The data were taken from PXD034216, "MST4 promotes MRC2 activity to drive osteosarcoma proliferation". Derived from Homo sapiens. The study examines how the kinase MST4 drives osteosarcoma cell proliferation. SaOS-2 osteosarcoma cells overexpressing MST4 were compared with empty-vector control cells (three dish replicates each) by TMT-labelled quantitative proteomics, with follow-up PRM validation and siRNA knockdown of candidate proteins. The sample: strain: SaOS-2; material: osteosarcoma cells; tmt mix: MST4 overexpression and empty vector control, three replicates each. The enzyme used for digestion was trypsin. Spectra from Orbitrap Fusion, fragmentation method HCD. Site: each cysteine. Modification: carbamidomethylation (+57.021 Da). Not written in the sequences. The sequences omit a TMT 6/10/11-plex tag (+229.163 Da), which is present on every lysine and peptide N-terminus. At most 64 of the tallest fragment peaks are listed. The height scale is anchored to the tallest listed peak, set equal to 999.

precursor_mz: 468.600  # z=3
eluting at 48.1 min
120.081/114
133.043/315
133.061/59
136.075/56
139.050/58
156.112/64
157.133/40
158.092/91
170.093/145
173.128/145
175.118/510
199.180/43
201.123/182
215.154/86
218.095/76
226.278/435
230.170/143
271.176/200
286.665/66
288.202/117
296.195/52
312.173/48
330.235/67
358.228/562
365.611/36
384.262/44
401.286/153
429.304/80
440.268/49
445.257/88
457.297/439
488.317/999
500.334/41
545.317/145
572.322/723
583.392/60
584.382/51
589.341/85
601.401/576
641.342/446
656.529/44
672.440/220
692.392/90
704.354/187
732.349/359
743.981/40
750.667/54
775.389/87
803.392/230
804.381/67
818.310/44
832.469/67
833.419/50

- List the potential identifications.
  QVDCALSLIR
Est. probability: 99%

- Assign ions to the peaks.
  175.118 [y(1)], 288.202 [y(2)], 401.286 [y(3)], 488.317 [y(4)], 601.401 [y(5)], 672.440 [y(6)], 832.469 [y(7)], 358.228 [b(1)], 457.297 [b(2)], 572.322 [b(3)], 732.349 [b(4)], 803.392 [b(5)], 158.092 [y(1)-NH3], 271.176 [y(2)-NH3], 384.262 [y(3)-NH3], 583.392 [y(5)-H2O], 440.268 [b(2)-NH3], 330.235 [a(1)], 429.304 [a(2)], 704.354 [a(4)], 775.389 [a(5)], 173.128 [internal LS-CO], 201.123 [internal LS], 133.043 [imm C(cam)], 230.170 [tag ion]

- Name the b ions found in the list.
  b1, b2, b3, b4 and b5.

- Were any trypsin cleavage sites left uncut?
  No.

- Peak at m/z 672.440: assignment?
  m/z: 672.440 | Ion: y(6) | Description: the last 6 residues (ALSLIR), charge 1+

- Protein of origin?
  NBAS subunit of NRZ tethering complex (NBAS, A2RRP1), residues 859 to 868.